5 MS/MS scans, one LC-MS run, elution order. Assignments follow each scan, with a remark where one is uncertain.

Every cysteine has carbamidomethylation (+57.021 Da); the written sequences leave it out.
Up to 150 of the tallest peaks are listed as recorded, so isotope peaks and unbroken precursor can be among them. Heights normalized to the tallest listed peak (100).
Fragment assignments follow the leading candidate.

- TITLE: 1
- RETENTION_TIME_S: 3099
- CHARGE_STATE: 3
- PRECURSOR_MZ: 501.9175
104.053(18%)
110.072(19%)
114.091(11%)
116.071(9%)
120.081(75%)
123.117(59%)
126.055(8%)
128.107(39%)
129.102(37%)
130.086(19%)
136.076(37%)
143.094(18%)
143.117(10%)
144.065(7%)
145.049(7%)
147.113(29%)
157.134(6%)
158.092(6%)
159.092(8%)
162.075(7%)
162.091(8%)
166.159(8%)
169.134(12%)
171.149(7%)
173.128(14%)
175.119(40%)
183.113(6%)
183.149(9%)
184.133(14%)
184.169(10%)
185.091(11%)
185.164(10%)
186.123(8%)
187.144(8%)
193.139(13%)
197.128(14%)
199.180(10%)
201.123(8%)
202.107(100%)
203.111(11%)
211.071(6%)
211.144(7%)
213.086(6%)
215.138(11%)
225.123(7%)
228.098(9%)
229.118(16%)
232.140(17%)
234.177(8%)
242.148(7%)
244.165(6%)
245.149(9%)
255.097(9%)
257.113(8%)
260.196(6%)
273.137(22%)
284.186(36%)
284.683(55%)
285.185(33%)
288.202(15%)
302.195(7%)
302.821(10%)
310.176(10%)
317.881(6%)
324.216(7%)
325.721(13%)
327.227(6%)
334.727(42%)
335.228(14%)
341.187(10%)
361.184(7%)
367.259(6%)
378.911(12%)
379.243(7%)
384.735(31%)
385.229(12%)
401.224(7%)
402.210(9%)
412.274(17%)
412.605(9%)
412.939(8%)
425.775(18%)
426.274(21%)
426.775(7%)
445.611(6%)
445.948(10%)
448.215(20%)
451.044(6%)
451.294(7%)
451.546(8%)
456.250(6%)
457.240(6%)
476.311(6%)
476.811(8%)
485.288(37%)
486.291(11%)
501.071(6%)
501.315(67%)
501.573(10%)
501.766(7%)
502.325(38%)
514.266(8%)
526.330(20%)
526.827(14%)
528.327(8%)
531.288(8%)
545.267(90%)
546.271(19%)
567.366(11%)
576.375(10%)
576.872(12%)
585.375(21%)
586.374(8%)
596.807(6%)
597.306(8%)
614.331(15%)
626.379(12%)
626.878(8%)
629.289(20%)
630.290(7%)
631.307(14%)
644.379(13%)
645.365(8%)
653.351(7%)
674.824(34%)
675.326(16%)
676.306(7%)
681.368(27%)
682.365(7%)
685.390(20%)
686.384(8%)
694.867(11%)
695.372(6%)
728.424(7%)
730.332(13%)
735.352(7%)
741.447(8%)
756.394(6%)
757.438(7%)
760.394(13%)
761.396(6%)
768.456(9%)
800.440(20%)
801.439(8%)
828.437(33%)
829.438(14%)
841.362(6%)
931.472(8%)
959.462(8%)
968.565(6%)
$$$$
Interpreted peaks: 175.119 [y1], 232.140 [y2], 361.184 [y3], 448.215 [y4], 545.267 [y5], 273.137 [y5^2], 676.306 [y6], 631.307 [y11^2], 674.824 [y12^2], 681.368 [b6], 341.187 [b6^2], 828.437 [b7], 158.092 [y1-NH3], 225.123 [b2-H2O], 128.107 [a1], 215.138 [a2], 800.440 [a7], 104.053 [imm(M)], 120.081 [imm(F)], 546.271 [y5 M+1], 675.326 [y12^2 M+1], 801.439 [a7 M+1], 829.438 [b7 M+1]
What it could be:
- [Acetyl]-LSNRPAFMPSEGR (prob. 85%)
- none of these (prob. 15%)

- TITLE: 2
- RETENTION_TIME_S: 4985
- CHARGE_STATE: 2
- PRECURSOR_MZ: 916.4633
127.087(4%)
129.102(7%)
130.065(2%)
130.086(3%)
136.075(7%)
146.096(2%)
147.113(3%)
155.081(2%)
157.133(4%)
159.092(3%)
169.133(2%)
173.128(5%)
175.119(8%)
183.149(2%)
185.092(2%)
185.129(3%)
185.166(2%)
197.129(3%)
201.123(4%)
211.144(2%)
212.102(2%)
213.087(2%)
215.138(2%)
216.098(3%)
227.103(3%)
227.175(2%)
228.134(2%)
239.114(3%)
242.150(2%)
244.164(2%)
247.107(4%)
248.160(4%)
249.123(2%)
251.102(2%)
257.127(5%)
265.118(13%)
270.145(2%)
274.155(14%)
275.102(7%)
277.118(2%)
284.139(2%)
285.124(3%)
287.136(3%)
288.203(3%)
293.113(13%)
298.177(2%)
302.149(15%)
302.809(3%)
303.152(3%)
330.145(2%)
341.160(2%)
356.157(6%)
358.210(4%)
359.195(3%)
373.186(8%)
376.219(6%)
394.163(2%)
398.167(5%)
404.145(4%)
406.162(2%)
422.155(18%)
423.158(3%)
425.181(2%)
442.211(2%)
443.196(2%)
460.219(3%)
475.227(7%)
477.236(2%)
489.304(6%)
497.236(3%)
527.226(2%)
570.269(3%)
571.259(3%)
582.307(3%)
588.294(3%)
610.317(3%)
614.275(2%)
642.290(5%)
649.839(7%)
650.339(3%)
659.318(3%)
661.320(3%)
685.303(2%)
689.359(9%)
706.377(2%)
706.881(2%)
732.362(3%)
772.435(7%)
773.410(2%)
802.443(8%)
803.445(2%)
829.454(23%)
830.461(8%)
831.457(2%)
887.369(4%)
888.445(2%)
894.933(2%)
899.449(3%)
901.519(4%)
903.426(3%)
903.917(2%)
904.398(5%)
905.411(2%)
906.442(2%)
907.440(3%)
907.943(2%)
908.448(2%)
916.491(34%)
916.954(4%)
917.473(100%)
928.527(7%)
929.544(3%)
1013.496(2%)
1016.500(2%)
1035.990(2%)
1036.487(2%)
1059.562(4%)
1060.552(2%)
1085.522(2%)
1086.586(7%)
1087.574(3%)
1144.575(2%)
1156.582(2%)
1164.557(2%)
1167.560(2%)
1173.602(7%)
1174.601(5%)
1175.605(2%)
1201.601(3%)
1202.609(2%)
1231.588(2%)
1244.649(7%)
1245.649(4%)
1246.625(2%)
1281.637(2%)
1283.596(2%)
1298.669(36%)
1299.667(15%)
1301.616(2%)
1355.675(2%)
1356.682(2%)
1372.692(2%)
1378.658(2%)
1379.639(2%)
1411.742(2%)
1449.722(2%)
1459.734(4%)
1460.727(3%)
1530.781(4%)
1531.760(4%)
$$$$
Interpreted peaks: 147.113 [y1], 248.160 [y2], 376.219 [y3], 489.304 [y4], 772.435 [y6], 829.454 [y7], 928.527 [y8], 1059.562 [y9], 1173.602 [y10], 1244.649 [y11], 1372.692 [y12], 1459.734 [y13], 1530.781 [y14], 155.081 [b1], 302.149 [b2], 373.186 [b3], 460.219 [b4], 659.318 [b6], 904.398 [b8], 129.102 [y1-H2O], 130.086 [y1-NH3], 358.210 [y3-H2O], 359.195 [y3-NH3], 1156.582 [y10-NH3], 1355.675 [y12-NH3], 284.139 [b2-H2O], 285.124 [b2-NH3], 356.157 [b3-NH3], 442.211 [b4-H2O], 443.196 [b4-NH3], 570.269 [b5-H2O], 642.290 [b6-NH3], 887.369 [b8-NH3], 127.087 [a1], 274.155 [a2], 287.136 [internal ASQ], 341.160 [internal GPW], 159.092 [imm(W)], 303.152 [b2 M+1], 830.461 [y7 M+1], 1174.601 [y10 M+1], 1175.605 [y10 M+2], 1245.649 [y11 M+1], 1356.682 [y12-NH3 M+1], 1460.727 [y13 M+1]
What it could be:
- [Delta:H(2)C(2)]-QFASQANMVGPWIQTK (prob. 70%)
- none of these (prob. 30%)

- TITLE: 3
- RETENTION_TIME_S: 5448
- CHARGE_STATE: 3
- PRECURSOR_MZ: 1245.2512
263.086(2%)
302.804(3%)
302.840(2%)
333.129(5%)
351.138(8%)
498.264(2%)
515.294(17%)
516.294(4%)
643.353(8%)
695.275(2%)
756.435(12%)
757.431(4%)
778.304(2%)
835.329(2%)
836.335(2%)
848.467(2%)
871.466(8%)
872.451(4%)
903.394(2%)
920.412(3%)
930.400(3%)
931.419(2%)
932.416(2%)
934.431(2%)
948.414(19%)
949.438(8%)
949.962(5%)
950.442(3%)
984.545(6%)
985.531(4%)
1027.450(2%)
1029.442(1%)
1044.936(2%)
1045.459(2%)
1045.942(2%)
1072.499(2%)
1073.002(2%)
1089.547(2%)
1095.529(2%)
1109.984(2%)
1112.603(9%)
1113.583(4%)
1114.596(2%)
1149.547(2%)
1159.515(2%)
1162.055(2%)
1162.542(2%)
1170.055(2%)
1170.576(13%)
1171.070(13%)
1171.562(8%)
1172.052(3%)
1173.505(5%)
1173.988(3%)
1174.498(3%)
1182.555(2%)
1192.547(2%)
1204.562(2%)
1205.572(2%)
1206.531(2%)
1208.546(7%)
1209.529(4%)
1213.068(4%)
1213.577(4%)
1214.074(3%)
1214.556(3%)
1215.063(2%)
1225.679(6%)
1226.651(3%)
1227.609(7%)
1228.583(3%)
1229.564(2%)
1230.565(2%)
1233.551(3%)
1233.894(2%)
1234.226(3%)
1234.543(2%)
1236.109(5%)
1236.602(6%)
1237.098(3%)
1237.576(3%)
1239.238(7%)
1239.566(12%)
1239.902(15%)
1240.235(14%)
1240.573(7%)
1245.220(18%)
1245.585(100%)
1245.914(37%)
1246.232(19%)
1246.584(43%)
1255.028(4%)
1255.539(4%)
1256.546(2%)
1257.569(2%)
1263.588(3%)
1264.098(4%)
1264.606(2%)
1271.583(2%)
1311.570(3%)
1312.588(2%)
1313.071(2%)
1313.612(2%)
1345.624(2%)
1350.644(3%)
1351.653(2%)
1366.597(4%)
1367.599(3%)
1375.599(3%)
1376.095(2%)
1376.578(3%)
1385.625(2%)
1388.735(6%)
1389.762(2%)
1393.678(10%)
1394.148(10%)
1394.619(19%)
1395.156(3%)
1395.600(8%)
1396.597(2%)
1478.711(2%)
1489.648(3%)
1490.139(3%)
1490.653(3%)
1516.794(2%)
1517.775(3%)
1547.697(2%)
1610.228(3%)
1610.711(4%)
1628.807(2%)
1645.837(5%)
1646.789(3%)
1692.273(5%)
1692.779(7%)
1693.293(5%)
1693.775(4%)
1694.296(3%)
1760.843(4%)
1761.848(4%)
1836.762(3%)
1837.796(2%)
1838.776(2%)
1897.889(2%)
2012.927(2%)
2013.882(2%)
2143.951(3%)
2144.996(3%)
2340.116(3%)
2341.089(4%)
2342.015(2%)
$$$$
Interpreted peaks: no assignments
What it could be: unassigned

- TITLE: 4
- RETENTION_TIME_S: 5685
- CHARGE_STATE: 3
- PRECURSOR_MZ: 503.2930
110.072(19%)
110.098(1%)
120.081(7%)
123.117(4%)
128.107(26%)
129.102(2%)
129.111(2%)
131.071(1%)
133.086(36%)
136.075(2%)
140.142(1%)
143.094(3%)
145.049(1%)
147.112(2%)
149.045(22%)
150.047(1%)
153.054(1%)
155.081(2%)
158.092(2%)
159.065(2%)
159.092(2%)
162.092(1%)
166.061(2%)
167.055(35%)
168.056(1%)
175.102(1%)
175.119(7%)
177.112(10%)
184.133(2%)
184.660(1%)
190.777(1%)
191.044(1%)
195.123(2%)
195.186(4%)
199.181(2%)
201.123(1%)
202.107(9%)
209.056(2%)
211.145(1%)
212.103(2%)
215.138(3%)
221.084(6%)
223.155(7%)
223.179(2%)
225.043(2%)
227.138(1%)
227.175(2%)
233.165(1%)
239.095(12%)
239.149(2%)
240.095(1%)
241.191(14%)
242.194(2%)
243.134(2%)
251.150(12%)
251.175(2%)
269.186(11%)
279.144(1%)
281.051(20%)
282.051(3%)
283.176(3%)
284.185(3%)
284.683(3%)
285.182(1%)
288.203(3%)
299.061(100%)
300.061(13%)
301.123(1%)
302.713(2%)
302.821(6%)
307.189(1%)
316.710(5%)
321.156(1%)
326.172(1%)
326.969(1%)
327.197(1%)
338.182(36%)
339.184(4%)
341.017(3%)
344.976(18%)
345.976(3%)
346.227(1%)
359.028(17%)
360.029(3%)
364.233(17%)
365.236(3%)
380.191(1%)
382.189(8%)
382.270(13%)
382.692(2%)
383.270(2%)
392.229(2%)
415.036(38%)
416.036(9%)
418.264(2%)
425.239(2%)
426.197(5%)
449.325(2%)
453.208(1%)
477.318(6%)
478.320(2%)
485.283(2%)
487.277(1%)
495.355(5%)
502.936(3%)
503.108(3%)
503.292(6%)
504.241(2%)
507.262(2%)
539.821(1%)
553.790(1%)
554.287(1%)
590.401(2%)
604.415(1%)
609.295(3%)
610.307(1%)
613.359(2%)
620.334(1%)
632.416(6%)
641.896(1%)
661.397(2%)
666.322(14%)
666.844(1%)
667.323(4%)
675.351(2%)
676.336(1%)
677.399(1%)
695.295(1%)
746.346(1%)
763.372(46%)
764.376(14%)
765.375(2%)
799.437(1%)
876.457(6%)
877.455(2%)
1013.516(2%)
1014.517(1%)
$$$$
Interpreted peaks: 175.119 [y1], 338.182 [y2], 453.208 [y3], 609.295 [y5], 666.322 [y6], 763.372 [y7], 382.189 [y7^2], 876.457 [y8], 1013.516 [y9], 507.262 [y9^2], 269.186 [b2], 382.270 [b3], 495.355 [b4], 632.416 [b5], 316.710 [b5^2], 158.092 [y1-NH3], 321.156 [y2-NH3], 746.346 [y7-NH3], 251.175 [b2-H2O], 128.107 [a1], 241.191 [a2], 604.415 [a5], 503.292 [precursor^3], 212.103 [internal PGG], 364.233 [internal LIH], 426.197 [internal PGGVD], 477.318 [internal LLIH], 110.072 [imm(H)], 136.075 [imm(Y)], 129.111 [a1 M+1], 242.194 [a2 M+1], 339.184 [y2 M+1], 365.236 [internal LIH M+1], 382.692 [y7^2 M+1], 383.270 [b3 M+1], 478.320 [internal LLIH M+1], 667.323 [y6 M+1], 764.376 [y7 M+1], 765.375 [y7 M+2], 877.455 [y8 M+1], 1014.517 [y9 M+1]
What it could be:
- [Acetyl]-LLLIHLPGGVDYR (prob. 85%)
- none of these (prob. 15%)

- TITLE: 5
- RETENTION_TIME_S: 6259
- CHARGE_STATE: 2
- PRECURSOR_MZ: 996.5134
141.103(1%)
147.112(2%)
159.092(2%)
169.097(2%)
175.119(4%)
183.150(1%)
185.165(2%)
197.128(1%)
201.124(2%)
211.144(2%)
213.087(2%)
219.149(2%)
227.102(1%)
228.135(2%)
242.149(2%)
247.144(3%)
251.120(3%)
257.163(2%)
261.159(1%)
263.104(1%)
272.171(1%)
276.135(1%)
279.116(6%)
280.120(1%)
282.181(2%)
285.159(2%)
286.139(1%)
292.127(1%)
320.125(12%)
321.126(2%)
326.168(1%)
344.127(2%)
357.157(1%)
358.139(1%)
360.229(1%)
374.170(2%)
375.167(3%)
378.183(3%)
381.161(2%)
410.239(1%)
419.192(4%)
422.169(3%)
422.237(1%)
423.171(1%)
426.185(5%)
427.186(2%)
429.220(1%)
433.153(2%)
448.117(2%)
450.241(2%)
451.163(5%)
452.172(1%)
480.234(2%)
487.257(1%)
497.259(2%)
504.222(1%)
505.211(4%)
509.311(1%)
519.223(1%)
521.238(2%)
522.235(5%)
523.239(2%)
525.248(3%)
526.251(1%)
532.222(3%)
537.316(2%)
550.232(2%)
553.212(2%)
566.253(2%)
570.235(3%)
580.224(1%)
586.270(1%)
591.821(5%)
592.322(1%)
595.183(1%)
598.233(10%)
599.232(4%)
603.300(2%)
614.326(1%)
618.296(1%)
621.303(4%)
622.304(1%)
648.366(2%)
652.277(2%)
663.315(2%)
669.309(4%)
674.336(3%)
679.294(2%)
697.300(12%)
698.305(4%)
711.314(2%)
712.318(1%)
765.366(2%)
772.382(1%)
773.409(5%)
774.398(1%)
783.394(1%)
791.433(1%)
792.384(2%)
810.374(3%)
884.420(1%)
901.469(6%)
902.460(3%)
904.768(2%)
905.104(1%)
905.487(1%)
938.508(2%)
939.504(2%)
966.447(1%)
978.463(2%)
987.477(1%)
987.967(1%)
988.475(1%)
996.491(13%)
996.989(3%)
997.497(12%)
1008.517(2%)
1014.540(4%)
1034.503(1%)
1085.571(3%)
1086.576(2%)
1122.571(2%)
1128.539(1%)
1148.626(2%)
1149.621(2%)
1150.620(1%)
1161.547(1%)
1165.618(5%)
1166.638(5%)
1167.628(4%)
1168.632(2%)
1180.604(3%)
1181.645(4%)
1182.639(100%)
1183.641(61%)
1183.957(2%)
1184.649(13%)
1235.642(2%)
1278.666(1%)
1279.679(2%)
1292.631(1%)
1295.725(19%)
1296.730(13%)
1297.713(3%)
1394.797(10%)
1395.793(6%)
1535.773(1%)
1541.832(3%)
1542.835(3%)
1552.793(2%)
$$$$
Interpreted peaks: 175.119 [y1], 450.241 [y3], 603.300 [y4], 674.336 [y5], 773.409 [y6], 901.469 [y7], 1014.540 [y8], 1085.571 [y9], 1182.639 [y10], 591.821 [y10^2], 1295.725 [y11], 648.366 [y11^2], 1394.797 [y12], 1541.832 [y13], 320.125 [b3], 451.163 [b4], 598.233 [b5], 697.300 [b6], 810.374 [b7], 978.463 [b9], 586.270 [y4-NH3], 884.420 [y7-NH3], 1165.618 [y10-NH3], 433.153 [b4-H2O], 580.224 [b5-H2O], 679.294 [b6-H2O], 792.384 [b7-H2O], 292.127 [a3], 423.171 [a4], 570.235 [a5], 669.309 [a6], 141.103 [internal PA-CO], 169.097 [internal PA], 183.150 [internal IP-CO], 211.144 [internal IP], 219.149 [internal FV-CO], 228.135 [internal QV], 242.149 [internal LQ], 247.144 [internal FV], 251.120 [internal FM-CO], 263.104 [internal DF], 276.135 [internal FQ], 279.116 [internal FM], 282.181 [internal IPA], 360.229 [internal FVI], 378.183 [internal MFV], 410.239 [internal PALQ], 426.185 [internal FMF], 509.311 [internal PALQV], 280.120 [internal FM M+1], 321.126 [b3 M+1], 427.186 [internal FMF M+1], 592.322 [y10^2 M+1], 599.232 [b5 M+1], 698.305 [b6 M+1], 1086.576 [y9 M+1], 1183.641 [y10 M+1], 1184.649 [y10 M+2], 1296.730 [y11 M+1], 1395.793 [y12 M+1], 1542.835 [y13 M+1]
What it could be:
- GDFMFVIPALQVAH[Oxidation]FQR (prob. 90%)

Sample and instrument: Organism of origin: Mus musculus. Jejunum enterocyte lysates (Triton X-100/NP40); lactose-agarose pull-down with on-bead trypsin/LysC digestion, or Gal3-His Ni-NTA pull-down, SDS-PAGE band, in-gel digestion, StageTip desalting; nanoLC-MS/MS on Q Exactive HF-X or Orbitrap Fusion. Sample details: strain: C57BL/6; material: jejunum enterocytes. Cleavage enzyme: trypsin. Fragmentation used: HCD.